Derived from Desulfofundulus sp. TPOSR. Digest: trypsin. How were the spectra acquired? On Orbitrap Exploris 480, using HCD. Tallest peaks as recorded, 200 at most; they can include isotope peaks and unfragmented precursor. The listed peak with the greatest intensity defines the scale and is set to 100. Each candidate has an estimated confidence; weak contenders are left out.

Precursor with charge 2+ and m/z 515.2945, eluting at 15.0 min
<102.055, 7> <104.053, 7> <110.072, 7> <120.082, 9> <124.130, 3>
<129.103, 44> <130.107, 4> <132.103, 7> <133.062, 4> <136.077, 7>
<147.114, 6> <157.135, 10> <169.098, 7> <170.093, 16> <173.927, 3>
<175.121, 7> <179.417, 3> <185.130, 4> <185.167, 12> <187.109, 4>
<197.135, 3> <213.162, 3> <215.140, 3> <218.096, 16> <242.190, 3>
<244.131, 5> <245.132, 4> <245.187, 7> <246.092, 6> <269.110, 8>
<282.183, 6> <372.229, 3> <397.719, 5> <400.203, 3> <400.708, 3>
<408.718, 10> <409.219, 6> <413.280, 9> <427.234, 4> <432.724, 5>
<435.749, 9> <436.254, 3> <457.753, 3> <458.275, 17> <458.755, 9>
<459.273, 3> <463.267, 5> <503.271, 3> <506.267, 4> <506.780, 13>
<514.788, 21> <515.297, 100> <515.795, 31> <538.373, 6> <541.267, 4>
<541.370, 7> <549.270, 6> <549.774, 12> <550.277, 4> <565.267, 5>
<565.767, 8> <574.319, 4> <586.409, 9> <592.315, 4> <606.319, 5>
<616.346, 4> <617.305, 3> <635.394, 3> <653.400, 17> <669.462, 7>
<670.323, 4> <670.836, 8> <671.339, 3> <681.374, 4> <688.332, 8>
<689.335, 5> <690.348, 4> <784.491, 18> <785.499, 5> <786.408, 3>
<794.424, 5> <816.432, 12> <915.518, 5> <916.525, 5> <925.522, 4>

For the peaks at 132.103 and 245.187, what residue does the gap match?
The residue mass of leucine or isoleucine (L/I) is 113.084, which matches the gap of 113.084.

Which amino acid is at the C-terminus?
Leucine or isoleucine, L/I.

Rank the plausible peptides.
NMDKKPALL
Reliability: very high
Alternative assignments: none

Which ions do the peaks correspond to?
m/z 784.491: y7
m/z 458.275: y8(2+)
m/z 218.096: a2
m/z 506.780: precursor-17(2+)
m/z 413.280: y4
m/z 669.462: y6
m/z 132.103: y1
m/z 245.187: y2
m/z 104.053: imm(M)
m/z 541.370: y5
m/z 246.092: b2
m/z 282.183: int PAL
m/z 785.499: y7 M+1
m/z 915.518: y8
m/z 916.525: y8 M+1
m/z 617.305: b5